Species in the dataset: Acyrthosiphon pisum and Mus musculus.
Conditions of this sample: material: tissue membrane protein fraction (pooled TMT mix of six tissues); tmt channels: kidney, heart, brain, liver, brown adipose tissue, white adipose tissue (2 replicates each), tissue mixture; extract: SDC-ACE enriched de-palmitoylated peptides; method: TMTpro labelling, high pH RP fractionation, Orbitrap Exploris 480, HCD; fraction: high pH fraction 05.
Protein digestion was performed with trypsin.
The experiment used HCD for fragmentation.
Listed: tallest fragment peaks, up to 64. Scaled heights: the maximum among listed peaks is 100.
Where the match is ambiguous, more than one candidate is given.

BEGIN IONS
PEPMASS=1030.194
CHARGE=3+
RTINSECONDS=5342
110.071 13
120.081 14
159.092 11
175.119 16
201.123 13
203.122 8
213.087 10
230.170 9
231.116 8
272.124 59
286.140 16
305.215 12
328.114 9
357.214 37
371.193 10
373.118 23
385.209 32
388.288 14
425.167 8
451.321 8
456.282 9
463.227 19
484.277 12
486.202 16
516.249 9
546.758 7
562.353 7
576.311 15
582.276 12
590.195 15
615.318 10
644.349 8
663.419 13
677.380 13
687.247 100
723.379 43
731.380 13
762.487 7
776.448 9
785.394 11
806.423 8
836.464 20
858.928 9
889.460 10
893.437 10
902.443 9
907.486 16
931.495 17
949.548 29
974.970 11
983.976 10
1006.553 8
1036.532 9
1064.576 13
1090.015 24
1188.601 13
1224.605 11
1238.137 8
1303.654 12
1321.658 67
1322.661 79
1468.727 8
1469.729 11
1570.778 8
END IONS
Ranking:
1. VGDIVMVK[TMTpro]EDETFPC[Carbamidomethyl]DLIFLSSNR (prob. 99%)
Chemical formula: C130[13C]7H219N31[15N]2O43S2
Monoisotopic mass: 3087.5581 Da
Explained intensity: 59%
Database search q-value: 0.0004
Residues whose order the peaks leave open: V1-D3, V7-E11, S21-N23
Fragment annotation: 120.081 imm F, 175.119 y(1), 272.124 b(3), 286.140 internal-GDI, 305.215 cleaved tag, 357.214 a(4), 373.118 internal-PC[Carbamidomethyl]D, 385.209 b(4), 456.282 a(5), 463.227 y(4), 484.277 b(5), 486.202 internal-PC[Carbamidomethyl]DL, 576.311 y(5), 615.318 b(6), 663.419 internal-MVK[TMTpro], 677.380 internal-K[TMTpro]ED, 723.379 y(6), 762.487 internal-VMVK[TMTpro], 776.448 internal-VK[TMTpro]ED, 785.394 y(13)^2, 806.423 internal-K[TMTpro]EDE, 836.464 y(7), 949.548 y(8), 1064.576 y(9), 1224.605 y(10), 1303.654 y(11)-H2O, 1321.658 y(11), 1322.661 y(11) isotope, 1468.727 y(12), 1469.729 y(12) isotope